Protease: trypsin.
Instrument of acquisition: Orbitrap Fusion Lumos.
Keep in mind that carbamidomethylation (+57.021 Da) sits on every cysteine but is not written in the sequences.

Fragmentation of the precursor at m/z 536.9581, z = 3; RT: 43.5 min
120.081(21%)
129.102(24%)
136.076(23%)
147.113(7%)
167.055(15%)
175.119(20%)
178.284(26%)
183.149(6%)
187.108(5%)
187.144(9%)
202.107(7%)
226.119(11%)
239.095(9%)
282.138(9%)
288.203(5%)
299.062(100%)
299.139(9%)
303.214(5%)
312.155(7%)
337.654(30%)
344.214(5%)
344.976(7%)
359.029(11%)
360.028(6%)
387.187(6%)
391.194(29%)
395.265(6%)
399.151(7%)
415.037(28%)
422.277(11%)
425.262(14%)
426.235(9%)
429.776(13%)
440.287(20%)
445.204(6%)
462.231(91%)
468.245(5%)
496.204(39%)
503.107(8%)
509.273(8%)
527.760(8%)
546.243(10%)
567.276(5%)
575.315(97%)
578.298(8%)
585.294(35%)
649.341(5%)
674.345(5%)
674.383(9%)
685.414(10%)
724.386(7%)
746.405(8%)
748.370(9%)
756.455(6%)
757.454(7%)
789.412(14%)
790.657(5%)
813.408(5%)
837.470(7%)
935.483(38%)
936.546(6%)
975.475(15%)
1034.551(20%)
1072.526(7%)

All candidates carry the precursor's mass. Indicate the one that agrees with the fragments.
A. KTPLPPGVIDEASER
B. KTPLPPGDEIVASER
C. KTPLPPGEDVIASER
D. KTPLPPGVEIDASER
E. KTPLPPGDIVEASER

It is C, KTPLPPGEDVIASER. b and y ions matched: 7 for A, 10 for B, 13 for C, 7 for D and 7 for E.

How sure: 0.99
Fragment ions: {"175.119": "y_1 +R", "391.194": "y_3 +SE", "462.231": "y_4 +A", "575.315": "y_5 +I", "674.383": "y_6 +V", "789.412": "y_7 +D", "975.475": "y_9 +GE", "1072.526": "y_10 +P", "585.294": "y_11++ +P", "440.287": "b_4", "935.483": "b_9", "468.245": "b_9++", "1034.551": "b_10 +V", "445.204": "y_4-NH3", "527.760": "y_10-H2O++", "422.277": "b_4-H2O", "399.151": "internal PGED", "496.204": "internal PPGED"}